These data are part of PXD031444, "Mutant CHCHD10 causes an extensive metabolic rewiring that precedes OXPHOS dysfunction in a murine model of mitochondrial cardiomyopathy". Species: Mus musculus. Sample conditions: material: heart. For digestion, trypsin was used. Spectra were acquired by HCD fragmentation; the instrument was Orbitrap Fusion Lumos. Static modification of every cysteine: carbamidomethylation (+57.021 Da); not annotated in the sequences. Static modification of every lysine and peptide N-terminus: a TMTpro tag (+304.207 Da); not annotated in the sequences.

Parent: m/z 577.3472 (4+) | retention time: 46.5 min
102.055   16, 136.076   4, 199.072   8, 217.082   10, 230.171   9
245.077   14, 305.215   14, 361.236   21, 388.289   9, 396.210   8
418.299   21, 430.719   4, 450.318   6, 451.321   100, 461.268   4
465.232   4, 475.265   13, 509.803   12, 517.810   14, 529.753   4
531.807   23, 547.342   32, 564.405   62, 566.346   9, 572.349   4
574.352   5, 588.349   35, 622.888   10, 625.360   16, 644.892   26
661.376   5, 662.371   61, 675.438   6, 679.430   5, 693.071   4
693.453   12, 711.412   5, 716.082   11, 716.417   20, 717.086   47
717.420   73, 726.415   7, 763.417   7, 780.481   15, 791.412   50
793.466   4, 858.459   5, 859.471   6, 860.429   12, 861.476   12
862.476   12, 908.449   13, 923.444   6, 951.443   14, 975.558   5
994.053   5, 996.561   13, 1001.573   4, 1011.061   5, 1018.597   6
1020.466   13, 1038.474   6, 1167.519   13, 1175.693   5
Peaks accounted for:
451.321  y(1) +K
361.236  y(3)++ +NR
1018.597  y(6) +PAE
509.803  y(6)++
566.346  y(7)++ +L
622.888  y(8)++ +I
679.430  y(9)++ +I
475.265  b(6)++
531.807  b(7)++ +I
1175.693  b(8) +I
588.349  b(8)++
644.892  b(9)++ +L
1001.573  y(6)-NH3
572.349  b(3)-NH3
102.055  Imm-E
305.215  tag ion
Rank 1: RAGVTCIILPAENRK
Confidence: 99%
Other candidates: n/a
Modified residues: only the fixed ones
Formula: C88[13C]14H178N26[15N]4O27S
Theoretical neutral mass: 2305.3550 Da
Precursor error: +2.1 ppm
Backbone bonds with an ion: 6 of 14
From protein: Lon protease homolog, mitochondrial (Lonp1, Q8CGK3)
Protein positions: 893-907
Observed mass: 2305.360 Da